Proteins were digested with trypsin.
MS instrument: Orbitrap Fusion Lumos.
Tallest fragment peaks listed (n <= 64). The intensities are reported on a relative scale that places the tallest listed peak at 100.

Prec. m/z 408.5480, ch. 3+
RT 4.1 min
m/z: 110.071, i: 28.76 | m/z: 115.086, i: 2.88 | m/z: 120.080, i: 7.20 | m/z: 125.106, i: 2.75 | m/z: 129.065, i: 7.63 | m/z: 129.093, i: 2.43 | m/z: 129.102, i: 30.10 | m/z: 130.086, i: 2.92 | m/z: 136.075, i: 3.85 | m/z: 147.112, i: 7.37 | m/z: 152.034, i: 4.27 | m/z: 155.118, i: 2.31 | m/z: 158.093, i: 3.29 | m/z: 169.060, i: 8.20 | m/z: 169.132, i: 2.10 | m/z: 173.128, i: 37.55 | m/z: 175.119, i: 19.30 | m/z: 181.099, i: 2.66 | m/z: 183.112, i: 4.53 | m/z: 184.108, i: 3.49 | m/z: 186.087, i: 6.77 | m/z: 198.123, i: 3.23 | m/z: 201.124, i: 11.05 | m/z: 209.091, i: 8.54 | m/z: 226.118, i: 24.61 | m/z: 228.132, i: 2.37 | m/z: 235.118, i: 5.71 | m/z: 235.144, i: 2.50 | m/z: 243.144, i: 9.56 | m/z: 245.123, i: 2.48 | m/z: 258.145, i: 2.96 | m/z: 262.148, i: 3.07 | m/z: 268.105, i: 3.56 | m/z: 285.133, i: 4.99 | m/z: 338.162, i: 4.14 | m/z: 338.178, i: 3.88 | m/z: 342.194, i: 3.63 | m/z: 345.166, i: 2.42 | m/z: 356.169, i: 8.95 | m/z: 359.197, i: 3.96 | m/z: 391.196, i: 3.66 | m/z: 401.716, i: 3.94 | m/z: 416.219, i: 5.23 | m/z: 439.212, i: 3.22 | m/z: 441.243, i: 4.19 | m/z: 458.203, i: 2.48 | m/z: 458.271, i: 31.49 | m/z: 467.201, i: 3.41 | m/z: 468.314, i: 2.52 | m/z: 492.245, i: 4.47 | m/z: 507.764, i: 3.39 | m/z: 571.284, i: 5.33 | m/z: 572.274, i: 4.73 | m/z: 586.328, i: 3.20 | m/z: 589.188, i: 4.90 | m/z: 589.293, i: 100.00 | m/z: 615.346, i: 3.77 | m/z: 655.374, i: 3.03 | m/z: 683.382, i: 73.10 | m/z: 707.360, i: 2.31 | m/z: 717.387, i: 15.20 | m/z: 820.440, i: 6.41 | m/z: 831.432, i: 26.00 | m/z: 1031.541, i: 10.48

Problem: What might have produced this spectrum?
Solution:
- GQAFHPQPVSR: 0.99

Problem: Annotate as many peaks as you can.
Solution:
immonium H	110.071
immonium F	120.080
a2	158.093
b2-NH3	169.060
y1	175.119
b2	186.087
y2-NH3	245.123
y2	262.148
y6++	342.194
AFH internal	356.169
y7-H2O++	401.716
y4-NH3	441.243
y4	458.271
y5	586.328
y6	683.382
y7	820.440

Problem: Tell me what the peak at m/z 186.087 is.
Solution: The identity of the m/z 186.087 peak is b2: the first 2 residues (GQ), charge 1+.

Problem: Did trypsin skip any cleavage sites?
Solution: Missed cleavages: none.

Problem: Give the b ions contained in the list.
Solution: b2.